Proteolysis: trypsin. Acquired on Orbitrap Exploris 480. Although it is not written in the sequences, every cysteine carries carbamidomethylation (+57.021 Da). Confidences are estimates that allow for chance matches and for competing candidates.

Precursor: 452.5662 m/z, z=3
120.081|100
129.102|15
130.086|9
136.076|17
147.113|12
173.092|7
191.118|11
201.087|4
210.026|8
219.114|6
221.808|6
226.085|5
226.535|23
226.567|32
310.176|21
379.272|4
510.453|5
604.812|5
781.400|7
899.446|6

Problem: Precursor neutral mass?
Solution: 1354.677 Da, found by subtracting 1.00728 from the m/z and multiplying the difference by 3.

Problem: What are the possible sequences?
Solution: FAENLDKLDYK, probability 99%

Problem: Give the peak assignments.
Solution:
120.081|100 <imm F>
129.102|15 <y1-H2O+>
130.086|9 <y1-NH3+>
136.076|17 <imm Y>
147.113|12 <y1+>
173.092|7 <internal AE-CO>
191.118|11 <a2+>
201.087|4 <internal AE>
210.026|8 <unassigned>
219.114|6 <b2+>
221.808|6 <unassigned>
226.085|5 <unassigned>
226.535|23 <unassigned>
226.567|32 <unassigned>
310.176|21 <y2+>
379.272|4 <unassigned>
510.453|5 <unassigned>
604.812|5 <y10++>
781.400|7 <unassigned>
899.446|6 <unassigned>

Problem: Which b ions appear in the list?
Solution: b2.

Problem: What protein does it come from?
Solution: Uncharacterized protein (CBS1_07155, A0AAE5XCQ6), residues 249 to 259.

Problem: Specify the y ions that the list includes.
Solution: y1, y2 and y10.